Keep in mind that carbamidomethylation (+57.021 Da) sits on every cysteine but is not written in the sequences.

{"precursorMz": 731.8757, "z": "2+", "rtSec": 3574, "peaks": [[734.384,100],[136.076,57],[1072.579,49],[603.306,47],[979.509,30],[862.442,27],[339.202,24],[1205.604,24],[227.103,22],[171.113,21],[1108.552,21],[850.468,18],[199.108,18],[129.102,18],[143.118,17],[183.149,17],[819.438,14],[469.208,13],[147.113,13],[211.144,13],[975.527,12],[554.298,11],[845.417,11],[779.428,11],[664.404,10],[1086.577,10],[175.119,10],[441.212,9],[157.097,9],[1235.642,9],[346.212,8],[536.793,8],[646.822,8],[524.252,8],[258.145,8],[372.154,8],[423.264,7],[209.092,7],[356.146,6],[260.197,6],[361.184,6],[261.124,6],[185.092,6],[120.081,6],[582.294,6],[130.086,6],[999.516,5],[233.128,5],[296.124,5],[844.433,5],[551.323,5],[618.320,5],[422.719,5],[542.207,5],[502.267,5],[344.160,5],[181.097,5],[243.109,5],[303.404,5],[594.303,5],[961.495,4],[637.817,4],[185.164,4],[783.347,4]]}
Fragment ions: y1 +K at 147.113, y2 +L at 260.197, y3 +Y at 423.264, y4 +Q at 551.323, y5 +L at 664.404, y6 +D at 779.428, y7 +A at 850.468, y8 +E at 979.509, y9 +E at 1108.552, y10 +P at 1205.604, y10^2+ at 603.306, y11^2+ +S at 646.822, b2 +GL at 171.113, b3 +S at 258.145, y1-H2O at 129.102, y1-NH3 at 130.086, y8-H2O at 961.495, y10-H2O^2+ at 594.303, y11-H2O^2+ at 637.817, a2 at 143.118, int(PEE) at 356.146, int(PEEAD) at 542.207, Y immonium at 136.076
Ranked matches:
  GLSPEEADLQYLK - 0.99
Modifications: none; Theoretical neutral mass: 1461.7351 Da; Share of listed intensity explained: 41%

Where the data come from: Protein digestion was performed with trypsin. Fragmentation method: HCD.